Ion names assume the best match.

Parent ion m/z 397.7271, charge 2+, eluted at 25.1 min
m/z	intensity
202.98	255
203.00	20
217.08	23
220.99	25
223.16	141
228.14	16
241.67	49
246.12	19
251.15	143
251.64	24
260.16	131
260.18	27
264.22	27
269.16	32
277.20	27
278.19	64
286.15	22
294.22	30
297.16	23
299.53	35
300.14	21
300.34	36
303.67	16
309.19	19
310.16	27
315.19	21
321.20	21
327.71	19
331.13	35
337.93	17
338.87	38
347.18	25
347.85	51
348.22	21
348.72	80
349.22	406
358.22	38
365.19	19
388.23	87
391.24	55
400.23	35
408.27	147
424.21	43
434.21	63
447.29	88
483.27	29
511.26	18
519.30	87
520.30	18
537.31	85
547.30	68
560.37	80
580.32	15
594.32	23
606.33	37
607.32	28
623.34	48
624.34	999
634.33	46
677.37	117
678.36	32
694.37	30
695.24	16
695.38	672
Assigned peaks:
- y2 +LR[Label:13C(6)], 294.22
- y3 +N, 408.27
- y4 +E, 537.31
- y4++, 269.16
- y5 +S, 624.34
- y6 +A, 695.38
- y2-NH3, 277.20
- y3-NH3, 391.24
- y4-H2O, 519.30
- y4-H2O++, 260.16
- y5-H2O, 606.33
- y5-H2O++, 303.67
- y6-H2O, 677.37
- internal SE, 217.08
- internal NL, 228.14
- internal SEN, 331.13
Ranking:
  VASENLR[Label:13C(6)] (prob. 0.99)
Monoisotopic mass: 793.4389 Da
Precursor error: +0.9 ppm
Backbone bonds with an ion: 5 of 6
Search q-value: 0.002
Protein: Nuclear mitotic apparatus protein 1 (NUMA1, Q14980)
Location: 1306-1312
Species: Homo sapiens
Neutral mass: 793.440 Da
Order not shown by the fragments: L6-R7

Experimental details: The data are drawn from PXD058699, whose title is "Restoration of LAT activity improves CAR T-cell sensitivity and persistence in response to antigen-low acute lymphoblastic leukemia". Sample organism: Homo sapiens. The sample: strain: Jurkat (CD22BBz CAR clone) co-incubated with NALM6; material: cells; time: 15 min co-incubation; extract: phosphopeptides (TiO2 and Fe-NTA enrichment); fraction: high pH fraction 11. Digestion protease: trypsin. Fragmentation: HCD; instrument: Q Exactive HF-X.